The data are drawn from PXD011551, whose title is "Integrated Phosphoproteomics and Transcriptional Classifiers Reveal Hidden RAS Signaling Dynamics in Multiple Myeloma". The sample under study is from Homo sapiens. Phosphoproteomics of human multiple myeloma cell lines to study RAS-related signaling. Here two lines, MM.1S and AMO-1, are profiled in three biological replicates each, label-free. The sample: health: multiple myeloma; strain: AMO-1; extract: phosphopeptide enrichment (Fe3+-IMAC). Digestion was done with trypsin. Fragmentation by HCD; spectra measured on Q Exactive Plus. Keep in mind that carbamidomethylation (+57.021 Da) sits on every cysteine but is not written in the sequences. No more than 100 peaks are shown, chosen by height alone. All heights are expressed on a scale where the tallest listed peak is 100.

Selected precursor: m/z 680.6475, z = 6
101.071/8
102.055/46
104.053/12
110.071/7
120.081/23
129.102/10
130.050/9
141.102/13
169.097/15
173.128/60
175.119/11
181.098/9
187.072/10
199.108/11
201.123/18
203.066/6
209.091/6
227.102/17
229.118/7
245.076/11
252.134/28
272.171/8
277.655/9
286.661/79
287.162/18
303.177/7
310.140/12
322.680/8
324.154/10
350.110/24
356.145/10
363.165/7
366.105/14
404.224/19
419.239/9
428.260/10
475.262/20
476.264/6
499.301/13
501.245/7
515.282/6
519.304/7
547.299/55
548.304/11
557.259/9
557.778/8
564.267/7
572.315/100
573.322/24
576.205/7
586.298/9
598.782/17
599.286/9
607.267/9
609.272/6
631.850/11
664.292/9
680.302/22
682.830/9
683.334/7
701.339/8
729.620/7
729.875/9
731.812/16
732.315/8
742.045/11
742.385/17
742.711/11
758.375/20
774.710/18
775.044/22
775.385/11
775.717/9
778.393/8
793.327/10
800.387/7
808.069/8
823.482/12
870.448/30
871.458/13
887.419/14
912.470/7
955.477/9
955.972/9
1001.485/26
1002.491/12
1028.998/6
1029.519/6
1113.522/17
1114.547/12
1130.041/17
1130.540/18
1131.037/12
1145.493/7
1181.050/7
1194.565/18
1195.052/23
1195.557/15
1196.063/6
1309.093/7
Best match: RYVQPPEMIGPMRPEQFSDEVEPAT(ph)PEEGEPATQR as its M+1 isotope 90%
Modified residues: phosphorylation on T25
Formula: C172H266N47O62PS2
Intensity explained: 66%
Backbone bonds with an ion: 20 of 34
Residues the ladder does not order: R1-V3, P6-E7, I9-G10, P11-R13, P14-Q16, S18-D19, V21-E22, P23-T25, P26-E27, G29-E30
Annotation:
y1 175.119
y2 303.177
y3 404.224
y4 475.262
y5 572.315
y5++ 286.661
y7 758.375
y8 887.419
y10 1113.522
y10++ 557.259
y13++ 731.812
y30+++ 1145.493
b3 419.239
b4 547.299
b5++ 322.680
b7 870.448
b8 1001.485
b8++ 501.245
b10++ 586.298
b13++ 778.393
b16++ 955.477
b17++ 1028.998
b19++ 1130.041
b20++ 1194.565
y5-H2O++ 277.655
y11-H3PO4++ 598.782
y13-H3PO4++ 682.830
a4 519.304
PA-CO internal 141.102
PA internal 169.097
EG internal 187.072
PE-CO internal 199.108
EV-CO internal 201.123
SD internal 203.066
PE-H2O internal 209.091
PE internal 227.102
EV internal 229.118
DE internal 245.076
PPE internal 324.154
PAT(ph) internal 350.110
PEE internal 356.145
QFS internal 363.165
PAT(ph)PE internal 576.205
imm(Q) 101.071
imm(E) 102.055
imm(M) 104.053
imm(F) 120.081
y5++ M+1 287.162
y4 M+1 476.264
b4 M+1 548.304
y5 M+1 573.322
y11-H3PO4++ M+1 599.286
y13-H3PO4++ M+1 683.334
y13++ M+1 732.315
b7 M+1 871.458
b16++ M+1 955.972
b8 M+1 1002.491
b19++ M+1 1130.540
b19++ M+2 1131.037